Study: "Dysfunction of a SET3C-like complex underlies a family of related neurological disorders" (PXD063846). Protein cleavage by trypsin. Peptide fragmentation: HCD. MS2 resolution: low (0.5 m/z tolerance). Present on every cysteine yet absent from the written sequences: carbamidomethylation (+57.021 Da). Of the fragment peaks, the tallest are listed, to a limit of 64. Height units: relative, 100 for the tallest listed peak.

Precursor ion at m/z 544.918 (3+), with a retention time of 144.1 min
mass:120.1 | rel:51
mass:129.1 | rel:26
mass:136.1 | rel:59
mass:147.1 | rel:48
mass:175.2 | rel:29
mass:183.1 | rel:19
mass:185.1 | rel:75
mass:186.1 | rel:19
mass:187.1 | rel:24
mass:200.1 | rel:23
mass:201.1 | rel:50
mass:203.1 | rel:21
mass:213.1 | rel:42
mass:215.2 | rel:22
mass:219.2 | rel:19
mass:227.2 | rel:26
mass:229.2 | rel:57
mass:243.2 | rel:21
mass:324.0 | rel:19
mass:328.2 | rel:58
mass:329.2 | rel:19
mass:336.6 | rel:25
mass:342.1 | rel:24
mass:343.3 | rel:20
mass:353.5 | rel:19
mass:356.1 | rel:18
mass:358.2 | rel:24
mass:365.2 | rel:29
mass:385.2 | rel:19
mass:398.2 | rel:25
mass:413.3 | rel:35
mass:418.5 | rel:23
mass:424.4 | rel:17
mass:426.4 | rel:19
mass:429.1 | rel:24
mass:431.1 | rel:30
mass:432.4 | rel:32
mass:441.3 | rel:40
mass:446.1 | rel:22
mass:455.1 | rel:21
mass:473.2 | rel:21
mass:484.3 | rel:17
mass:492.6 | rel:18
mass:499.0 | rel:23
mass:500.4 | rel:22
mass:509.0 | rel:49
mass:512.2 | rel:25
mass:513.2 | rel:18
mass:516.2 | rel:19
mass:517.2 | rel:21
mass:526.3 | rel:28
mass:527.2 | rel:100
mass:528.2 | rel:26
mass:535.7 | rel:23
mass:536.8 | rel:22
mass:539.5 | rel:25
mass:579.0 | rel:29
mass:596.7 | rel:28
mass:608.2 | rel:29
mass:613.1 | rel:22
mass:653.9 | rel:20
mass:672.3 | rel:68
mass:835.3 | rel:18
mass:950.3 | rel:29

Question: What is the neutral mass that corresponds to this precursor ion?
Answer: 1631.732 Da; that is (m/z − 1.00728) times 3.

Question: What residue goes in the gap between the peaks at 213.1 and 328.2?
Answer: Gap 115.1: aspartate (D), residue mass 115.0.

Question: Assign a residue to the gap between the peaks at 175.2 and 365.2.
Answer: The spacing comes out at 190.0. That corresponds to tryptophan (W) with oxidation to kynurenine, residue mass 190.1.

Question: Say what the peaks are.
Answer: y1 (175.2) | y2 (365.2) | y2(2+) (183.1) | y3 (512.2) | y4 (672.3) | y4(2+) (336.6) | y5 (835.3) | y6 (950.3) | y8(2+) (596.7) | b2 (213.1) | b3 (328.2) | b4 (441.3) | a2 (185.1) | imm. Y (136.1)

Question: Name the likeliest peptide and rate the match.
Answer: VLDILEDYCM(ox)W(kyn)R
Conf.: 90%

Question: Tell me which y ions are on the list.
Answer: y1, y2, y3, y4, y5, y6 and y8.

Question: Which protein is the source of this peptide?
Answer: SWI/SNF-related matrix-associated actin-dependent regulator of chromatin subfamily A member 5 (Smarca5, Q91ZW3), residues 510 to 521.

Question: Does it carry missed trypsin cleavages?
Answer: No site was missed.